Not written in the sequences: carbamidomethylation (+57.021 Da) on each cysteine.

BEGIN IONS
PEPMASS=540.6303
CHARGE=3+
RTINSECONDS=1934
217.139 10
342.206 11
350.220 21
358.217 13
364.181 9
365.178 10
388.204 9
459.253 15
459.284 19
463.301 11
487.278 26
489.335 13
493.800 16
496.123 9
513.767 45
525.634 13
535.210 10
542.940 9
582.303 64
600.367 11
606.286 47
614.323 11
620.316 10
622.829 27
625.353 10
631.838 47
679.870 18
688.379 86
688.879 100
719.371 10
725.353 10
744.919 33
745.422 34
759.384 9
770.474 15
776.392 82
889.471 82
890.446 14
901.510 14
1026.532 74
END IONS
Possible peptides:
  MLIVHHLGISQSER (99%)
Elemental formula: C70H118N22O20S
Calculated monoisotopic mass: 1618.8613 Da
Mass error: +4.8 ppm
Intensity explained: 80%
Bonds covered: 9 of 13
Neutral mass: 1618.869 Da
Order not fixed by the main ion series: S10-R14
Matched peaks: 606.286 (y5), 719.371 (y6), 776.392 (y7), 889.471 (y8), 1026.532 (y9), 513.767 (y9++), 582.303 (y10++), 631.838 (y11++), 688.379 (y12++), 459.253 (y12+++), 744.919 (y13++), 358.217 (b3), 901.510 (b8), 622.829 (y11-H2O++), 679.870 (y12-NH3++), 217.139 (a2), 350.220 (IVH internal), 463.301 (LIVH internal), 487.278 (IVHH internal), 688.879 (y12++ iso1), 745.422 (y13++ iso1)

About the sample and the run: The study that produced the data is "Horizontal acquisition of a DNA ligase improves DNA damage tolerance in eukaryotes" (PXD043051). The sample was prepared from Adineta vaga. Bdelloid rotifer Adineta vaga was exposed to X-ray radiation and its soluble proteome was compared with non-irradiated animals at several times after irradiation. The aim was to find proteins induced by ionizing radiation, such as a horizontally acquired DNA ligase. Proteolytic enzyme: trypsin. Instrument = timsTOF Pro.